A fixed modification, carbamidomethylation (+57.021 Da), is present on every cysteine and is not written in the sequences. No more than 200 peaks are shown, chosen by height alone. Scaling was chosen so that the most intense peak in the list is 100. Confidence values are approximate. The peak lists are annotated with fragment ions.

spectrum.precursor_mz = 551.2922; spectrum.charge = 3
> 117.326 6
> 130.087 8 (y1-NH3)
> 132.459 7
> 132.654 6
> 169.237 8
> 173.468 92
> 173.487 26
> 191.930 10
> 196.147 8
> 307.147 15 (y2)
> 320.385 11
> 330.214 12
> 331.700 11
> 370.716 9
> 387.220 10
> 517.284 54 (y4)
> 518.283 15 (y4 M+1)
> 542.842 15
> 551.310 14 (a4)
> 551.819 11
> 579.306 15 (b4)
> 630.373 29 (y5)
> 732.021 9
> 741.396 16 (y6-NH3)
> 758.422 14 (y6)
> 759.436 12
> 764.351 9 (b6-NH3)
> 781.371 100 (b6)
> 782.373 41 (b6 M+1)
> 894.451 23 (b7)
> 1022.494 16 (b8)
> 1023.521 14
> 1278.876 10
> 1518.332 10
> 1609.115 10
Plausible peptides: {"RFFQSDIQLPLCK": "confident, 99%"}
Mass error: -0.3 ppm
Share of listed intensity explained: 55%
Backbone bonds with an ion: 6 of 12
Organism: Schizosaccharomyces japonicus
Observed mass: 1650.855 Da

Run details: The sample was obtained from Schizosaccharomyces japonicus. Proteolysis was carried out with trypsin. MS instrument: Orbitrap Fusion | fragmentation: HCD.